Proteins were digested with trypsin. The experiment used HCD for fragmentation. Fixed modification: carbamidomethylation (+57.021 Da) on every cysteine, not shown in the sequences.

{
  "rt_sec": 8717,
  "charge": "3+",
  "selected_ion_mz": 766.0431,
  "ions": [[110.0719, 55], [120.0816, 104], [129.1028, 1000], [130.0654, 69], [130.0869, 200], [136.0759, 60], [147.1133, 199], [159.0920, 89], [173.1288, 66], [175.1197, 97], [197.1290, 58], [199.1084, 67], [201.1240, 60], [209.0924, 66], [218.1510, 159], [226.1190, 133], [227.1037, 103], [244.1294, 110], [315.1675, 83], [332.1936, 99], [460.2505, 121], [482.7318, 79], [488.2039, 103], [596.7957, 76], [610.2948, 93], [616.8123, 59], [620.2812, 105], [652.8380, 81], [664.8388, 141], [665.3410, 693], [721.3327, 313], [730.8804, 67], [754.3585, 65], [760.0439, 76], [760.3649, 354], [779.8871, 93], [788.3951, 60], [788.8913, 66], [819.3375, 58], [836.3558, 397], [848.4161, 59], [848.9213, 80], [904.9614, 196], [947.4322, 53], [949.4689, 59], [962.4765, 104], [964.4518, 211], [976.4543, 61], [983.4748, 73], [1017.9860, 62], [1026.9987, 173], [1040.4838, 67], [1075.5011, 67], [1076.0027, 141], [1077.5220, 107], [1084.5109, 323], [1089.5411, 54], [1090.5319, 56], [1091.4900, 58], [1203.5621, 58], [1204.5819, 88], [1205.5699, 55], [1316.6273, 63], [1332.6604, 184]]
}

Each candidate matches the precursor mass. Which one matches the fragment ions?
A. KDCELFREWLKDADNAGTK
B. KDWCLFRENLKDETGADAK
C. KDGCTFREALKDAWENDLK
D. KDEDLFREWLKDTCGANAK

D (KDEDLFREWLKDTCGANAK). Number of matched b and y ions: 6 for A, 6 for B, 5 for C and 23 for D.

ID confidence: high
What each peak is:
y1 +K	147.1133
y2 +A	218.1510
y3 +N	332.1936
y5 +GA	460.2505
y6 +C	620.2812
y7 +T	721.3327
y8 +D	836.3558
y9 +K	964.4518
y9++	482.7318
y10 +L	1077.5220
y14++	848.4161
y15++ +L	904.9614
y16++ +D	962.4765
y17++ +E	1026.9987
y18++ +D	1084.5109
b2 +KD	244.1294
b4 +ED	488.2039
b9++	610.2948
b10 +L	1332.6604
b11++ +K	730.8804
b12++ +D	788.3951
b15++ +TCG	947.4322
b18++ +ANA	1075.5011
y1-H2O	129.1028
y1-NH3	130.0869
y2-NH3	201.1240
y3-NH3	315.1675
y8-NH3	819.3375
y17-H2O++	1017.9860
y18-NH3++	1076.0027
b2-H2O	226.1190
b2-NH3	227.1037
b12-NH3++	779.8871
prec-H2O+++	760.0439
prec-NH3+++	760.3649
Imm-F	120.0816
Imm-W	159.0920
b12++ isotope	788.8913
y14++ isotope	848.9213